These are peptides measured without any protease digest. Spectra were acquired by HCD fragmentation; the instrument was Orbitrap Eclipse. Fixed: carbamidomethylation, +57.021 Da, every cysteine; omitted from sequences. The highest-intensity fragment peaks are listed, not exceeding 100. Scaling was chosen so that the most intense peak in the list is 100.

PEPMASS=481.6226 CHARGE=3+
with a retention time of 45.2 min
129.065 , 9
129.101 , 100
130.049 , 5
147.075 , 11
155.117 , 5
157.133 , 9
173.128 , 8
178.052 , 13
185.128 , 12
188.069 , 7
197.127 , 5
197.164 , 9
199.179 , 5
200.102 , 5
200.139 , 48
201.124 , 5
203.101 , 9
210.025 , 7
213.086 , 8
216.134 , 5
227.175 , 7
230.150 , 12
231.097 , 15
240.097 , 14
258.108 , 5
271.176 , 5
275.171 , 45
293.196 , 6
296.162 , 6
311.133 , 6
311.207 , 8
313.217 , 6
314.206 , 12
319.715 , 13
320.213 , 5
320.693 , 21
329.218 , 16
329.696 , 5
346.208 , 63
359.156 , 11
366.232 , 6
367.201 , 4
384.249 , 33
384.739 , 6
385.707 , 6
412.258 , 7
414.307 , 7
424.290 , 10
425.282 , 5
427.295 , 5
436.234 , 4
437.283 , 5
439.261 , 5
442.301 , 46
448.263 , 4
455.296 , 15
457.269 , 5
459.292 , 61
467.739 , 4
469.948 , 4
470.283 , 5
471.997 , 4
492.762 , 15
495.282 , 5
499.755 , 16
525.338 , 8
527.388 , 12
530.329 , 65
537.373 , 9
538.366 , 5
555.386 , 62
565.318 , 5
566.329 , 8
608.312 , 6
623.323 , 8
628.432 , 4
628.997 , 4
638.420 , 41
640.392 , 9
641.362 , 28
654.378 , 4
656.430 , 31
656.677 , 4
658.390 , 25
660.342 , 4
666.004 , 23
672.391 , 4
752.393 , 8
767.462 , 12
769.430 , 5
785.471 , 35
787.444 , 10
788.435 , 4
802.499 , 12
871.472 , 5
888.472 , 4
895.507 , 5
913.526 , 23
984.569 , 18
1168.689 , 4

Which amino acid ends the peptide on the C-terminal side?
G, glycine.

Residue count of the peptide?
Residues: 14.

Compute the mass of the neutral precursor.
1441.846 Da; that is (m/z − 1.00728) times 3.

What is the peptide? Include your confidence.
KSILLTEQALAKAG
How sure: very strong

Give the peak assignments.
  129.065 y2-H2O+
  147.075 y2+
  157.133 AL-CO internal
  173.128 SI-CO internal
  185.128 AL internal
  199.179 IL-CO internal
  200.102 QA internal
  200.139 AK internal
  201.124 SI internal
  203.101 TE-CO internal
  213.086 TE-H2O internal
  216.134 b2+
  227.175 IL internal
  230.150 y5++
  231.097 TE internal
  240.097 EQ-H2O internal
  258.108 EQ internal
  271.176 AKA internal
  275.171 y3+
  311.207 b3-H2O+
  314.206 SIL internal
  319.715 b6-H2O++
  329.218 b3+
  329.696 y7++
  346.208 y4+
  359.156 TEQ internal
  385.707 y8-NH3++
  414.307 a4+
  424.290 b4-H2O+
  436.234 y9-NH3++
  442.301 b4+
  448.263 b8-H2O++
  457.269 b8++
  459.292 y5+
  527.388 a5+
  530.329 y6+
  537.373 b5-H2O+
  555.386 b5+
  638.420 b6-H2O+
  640.392 b12-NH3++
  641.362 y7-NH3+
  656.430 b6+
  658.390 y7+
  767.462 b7-H2O+
  785.471 b7+
  888.472 y9+
  913.526 b8+
  984.569 b9+
  1168.689 b11+

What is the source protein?
Extracellular glycoprotein lacritin (LACRT, Q9GZZ8), residues 90 to 103.

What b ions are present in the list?
b2, b3, b4, b5, b6, b7, b8, b9 and b11.

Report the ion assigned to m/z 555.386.
The signal at m/z 555.386 is annotated b5+: the first 5 residues (KSILL), charge 1+.

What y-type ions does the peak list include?
y2, y3, y4, y5, y6, y7 and y9.